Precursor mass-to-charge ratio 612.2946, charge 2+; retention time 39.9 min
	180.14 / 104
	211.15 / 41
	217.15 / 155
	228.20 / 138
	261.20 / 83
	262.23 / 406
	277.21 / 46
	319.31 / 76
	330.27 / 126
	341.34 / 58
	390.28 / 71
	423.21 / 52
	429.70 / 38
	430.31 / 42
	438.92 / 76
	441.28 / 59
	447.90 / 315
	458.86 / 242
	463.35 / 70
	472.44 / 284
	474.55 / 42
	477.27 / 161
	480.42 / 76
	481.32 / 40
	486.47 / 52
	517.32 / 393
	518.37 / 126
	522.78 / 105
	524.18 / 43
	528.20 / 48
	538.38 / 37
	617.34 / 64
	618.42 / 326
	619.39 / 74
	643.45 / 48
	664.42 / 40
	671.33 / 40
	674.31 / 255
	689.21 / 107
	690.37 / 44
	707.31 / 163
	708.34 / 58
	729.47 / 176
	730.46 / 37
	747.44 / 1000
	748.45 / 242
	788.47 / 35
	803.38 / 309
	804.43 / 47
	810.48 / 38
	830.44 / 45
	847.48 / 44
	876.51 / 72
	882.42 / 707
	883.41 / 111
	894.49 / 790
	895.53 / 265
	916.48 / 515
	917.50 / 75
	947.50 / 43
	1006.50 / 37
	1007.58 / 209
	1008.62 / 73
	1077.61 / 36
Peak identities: 319.31 -> y3, 517.32 -> y5, 618.42 -> y6, 747.44 -> y7, 894.49 -> y8, 447.90 -> y8++, 1007.58 -> y9, 217.15 -> b2, 330.27 -> b3, 477.27 -> b4, 707.31 -> b6, 804.43 -> b7, 1006.50 -> b9, 1077.61 -> b10, 729.47 -> y7-H2O, 876.51 -> y8-H2O, 518.37 -> y5 M+1, 619.39 -> y6 M+1, 708.34 -> b6 M+1, 748.45 -> y7 M+1, 895.53 -> y8 M+1, 1008.62 -> y9 M+1
Leading candidate: SEIM(+15.99)ETPTTAK (99%)
Error: -0.4 ppm
Matched intensity: 51%
Bond coverage: 9 of 10
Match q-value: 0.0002
Protein match: Membrane protein insertase YidC (yidC, Q6MGL3)
Taxon: Bdellovibrio bacteriovorus
Neutral mass: 1222.575 Da

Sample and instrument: Recorded for this sample: organism: Bdellovibrio bacteriovorus; material: cells; extract: sucrose gradient top fraction (soluble cytosolic proteins); method: LTQ Orbitrap Velos, CID, 120 min stepped gradient. The protease used was trypsin. Tandem mass spectra were obtained by CID. Expect fragment mass errors of up to 0.5 m/z.